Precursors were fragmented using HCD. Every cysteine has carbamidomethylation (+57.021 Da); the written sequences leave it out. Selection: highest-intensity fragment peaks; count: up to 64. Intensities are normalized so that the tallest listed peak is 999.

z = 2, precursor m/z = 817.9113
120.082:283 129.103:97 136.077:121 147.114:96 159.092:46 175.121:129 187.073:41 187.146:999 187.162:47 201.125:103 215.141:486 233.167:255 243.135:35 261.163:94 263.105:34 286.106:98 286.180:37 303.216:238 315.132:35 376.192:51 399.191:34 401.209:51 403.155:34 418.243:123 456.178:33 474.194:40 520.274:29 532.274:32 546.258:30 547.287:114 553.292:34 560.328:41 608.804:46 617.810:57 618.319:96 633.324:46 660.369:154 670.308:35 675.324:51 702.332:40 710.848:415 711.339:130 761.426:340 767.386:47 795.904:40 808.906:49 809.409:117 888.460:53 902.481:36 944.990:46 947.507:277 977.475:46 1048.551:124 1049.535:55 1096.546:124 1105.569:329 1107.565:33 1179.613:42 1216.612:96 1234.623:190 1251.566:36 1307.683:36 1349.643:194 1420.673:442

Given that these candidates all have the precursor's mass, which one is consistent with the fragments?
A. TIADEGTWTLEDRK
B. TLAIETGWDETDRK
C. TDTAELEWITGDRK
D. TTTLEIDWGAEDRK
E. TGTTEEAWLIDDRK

A, sequence TIADEGTWTLEDRK.

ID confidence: confident
Fragment matches: 187.146: a(2)+, 215.141: b(2)+, 1420.673: y(12)+, 710.848: y(12)++, 761.426: y(6)+, 1105.569: y(9)+, 947.507: y(7)+, 303.216: y(2)+, 1349.643: y(11)+, 1234.623: y(10)+, 660.369: y(5)+, 1048.551: y(8)+, 418.243: y(3)+, 809.409: prec-NH3++, 547.287: y(4)+, 129.103: y(1)-H2O+, 1216.612: y(10)-H2O+, 147.114: y(1)+, 617.810: y(10)++, 675.324: y(11)++, 401.209: b(4)+, 808.906: prec-H2O++, 767.386: y(13)++, 608.804: y(10)-H2O++, 159.092: immonium W, 187.073: int. AD, 702.332: y(12)-NH3++, 286.180: b(3)+, 243.135: int. LE, 670.308: b(7)-H2O+, 553.292: y(9)++